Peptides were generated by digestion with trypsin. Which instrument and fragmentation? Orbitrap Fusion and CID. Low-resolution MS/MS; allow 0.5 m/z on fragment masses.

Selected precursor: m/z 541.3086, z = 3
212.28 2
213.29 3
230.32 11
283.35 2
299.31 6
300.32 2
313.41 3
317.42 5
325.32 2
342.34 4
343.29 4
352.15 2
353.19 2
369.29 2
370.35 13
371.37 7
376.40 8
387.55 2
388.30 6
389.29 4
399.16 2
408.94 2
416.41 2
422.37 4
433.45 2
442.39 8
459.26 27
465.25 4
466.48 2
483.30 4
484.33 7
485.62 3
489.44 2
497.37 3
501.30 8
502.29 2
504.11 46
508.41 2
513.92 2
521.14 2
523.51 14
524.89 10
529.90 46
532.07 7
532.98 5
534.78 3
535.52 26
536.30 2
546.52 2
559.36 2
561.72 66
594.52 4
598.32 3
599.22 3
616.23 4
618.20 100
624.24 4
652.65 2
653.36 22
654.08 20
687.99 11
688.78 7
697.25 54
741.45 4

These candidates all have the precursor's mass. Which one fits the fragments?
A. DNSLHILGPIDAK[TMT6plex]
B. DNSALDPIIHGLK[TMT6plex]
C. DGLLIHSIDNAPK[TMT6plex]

The answer is B.

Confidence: 99%
Assigned peaks: 230.32 (b2); 370.35 (b4-H2O); 376.40 (y1); 388.30 (b4); 459.26 (y11-H2O 3+); 489.44 (y2); 501.30 (b5); 502.29 (b5 13C); 504.11 (y7 2+); 529.90 (b10-H2O 2+); 535.52 (prec-H2O 3+); 561.72 (y8 2+); 616.23 (b6); 618.20 (y9 2+); 653.36 (y10 2+); 687.99 (y11-H2O 2+); 697.25 (y11 2+)